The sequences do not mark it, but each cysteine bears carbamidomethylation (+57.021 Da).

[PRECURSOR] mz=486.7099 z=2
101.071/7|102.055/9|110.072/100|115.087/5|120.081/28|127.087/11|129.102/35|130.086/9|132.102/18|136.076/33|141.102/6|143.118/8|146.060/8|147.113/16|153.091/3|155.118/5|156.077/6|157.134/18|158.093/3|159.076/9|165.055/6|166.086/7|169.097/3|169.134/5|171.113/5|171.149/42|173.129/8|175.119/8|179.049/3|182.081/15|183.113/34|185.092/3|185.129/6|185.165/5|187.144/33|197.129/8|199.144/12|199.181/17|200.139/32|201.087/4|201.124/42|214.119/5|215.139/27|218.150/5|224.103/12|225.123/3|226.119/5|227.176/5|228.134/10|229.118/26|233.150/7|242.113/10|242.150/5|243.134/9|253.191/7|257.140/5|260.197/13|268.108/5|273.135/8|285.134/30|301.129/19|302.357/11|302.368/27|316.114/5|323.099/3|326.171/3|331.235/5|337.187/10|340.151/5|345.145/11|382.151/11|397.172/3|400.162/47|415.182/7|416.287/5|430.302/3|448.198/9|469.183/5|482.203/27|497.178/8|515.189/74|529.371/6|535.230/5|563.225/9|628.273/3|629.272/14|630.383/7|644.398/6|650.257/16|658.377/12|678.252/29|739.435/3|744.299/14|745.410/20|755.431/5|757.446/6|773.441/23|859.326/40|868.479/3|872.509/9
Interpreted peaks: 182.08 y1, 345.15 y2, 482.20 y3, 629.27 y4, 744.30 y5, 859.33 y6, 229.12 b2, 628.27 b5, 201.12 a2, 400.16 DFH internal, 448.20 FHY internal, 515.19 DDFH internal, 563.23 DFHY internal, 110.07 imm H, 120.08 imm F, 136.08 imm Y
Candidates, best first:
1) IDDFHYY (high, 95%)
Matched intensity: 36%
Backbone bonds with an ion: 6 of 6
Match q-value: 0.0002
Observed mass: 971.405 Da
Residues whose order the peaks leave open: none

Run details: organism=Legionella pneumophila. Peptides were generated by digestion with trypsin. The mass spectrometer used was Q Exactive, with HCD as the fragmentation method.